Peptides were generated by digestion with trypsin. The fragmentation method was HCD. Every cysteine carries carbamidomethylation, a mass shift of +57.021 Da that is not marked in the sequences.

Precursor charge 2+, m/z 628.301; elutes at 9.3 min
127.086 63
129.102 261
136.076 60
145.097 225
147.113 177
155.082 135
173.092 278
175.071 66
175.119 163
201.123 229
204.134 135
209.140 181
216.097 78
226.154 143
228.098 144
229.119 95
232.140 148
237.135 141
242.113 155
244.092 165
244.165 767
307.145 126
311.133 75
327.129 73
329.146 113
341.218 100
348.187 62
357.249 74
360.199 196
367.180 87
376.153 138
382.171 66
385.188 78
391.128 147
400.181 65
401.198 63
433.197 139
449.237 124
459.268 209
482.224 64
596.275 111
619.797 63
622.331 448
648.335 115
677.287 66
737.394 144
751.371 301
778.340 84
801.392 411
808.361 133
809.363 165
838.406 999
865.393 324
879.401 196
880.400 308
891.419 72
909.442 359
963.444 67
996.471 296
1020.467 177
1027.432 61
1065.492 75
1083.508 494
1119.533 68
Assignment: ATSSASEYVQGR - very high, 99%
Modified residues: none; Chemical formula: C51H82N16O21; Calculated mass: 1254.5840 Da; Precursor neutral mass: 1254.587 Da
Fragment ions:
127.086 63 ?
129.102 261 ?
136.076 60 imm Y
145.097 225 a2+
147.113 177 ?
155.082 135 b2-H2O+
173.092 278 b2+
175.071 66 internal-SS
175.119 163 y1+
201.123 229 ?
204.134 135 ?
209.140 181 ?
216.097 78 ?
226.154 143 ?
228.098 144 ?
229.119 95 ?
232.140 148 y2+
237.135 141 ?
242.113 155 b3-H2O+
244.092 165 ?
244.165 767 ?
307.145 126 ?
311.133 75 ?
327.129 73 ?
329.146 113 b4-H2O+
341.218 100 ?
348.187 62 ?
357.249 74 ?
360.199 196 y3+
367.180 87 ?
376.153 138 ?
382.171 66 ?
385.188 78 ?
391.128 147 ?
400.181 65 b5-H2O+
401.198 63 ?
433.197 139 ?
449.237 124 ?
459.268 209 y4+
482.224 64 ?
596.275 111 ?
619.797 63 ?
622.331 448 y5+
648.335 115 ?
677.287 66 ?
737.394 144 ?
751.371 301 y6+
778.340 84 ?
801.392 411 ?
808.361 133 ?
809.363 165 ?
838.406 999 y7+
865.393 324 ?
879.401 196 ?
880.400 308 ?
891.419 72 ?
909.442 359 y8+
963.444 67 ?
996.471 296 y9+
1020.467 177 ?
1027.432 61 ?
1065.492 75 y10-H2O+
1083.508 494 y10+
1119.533 68 ?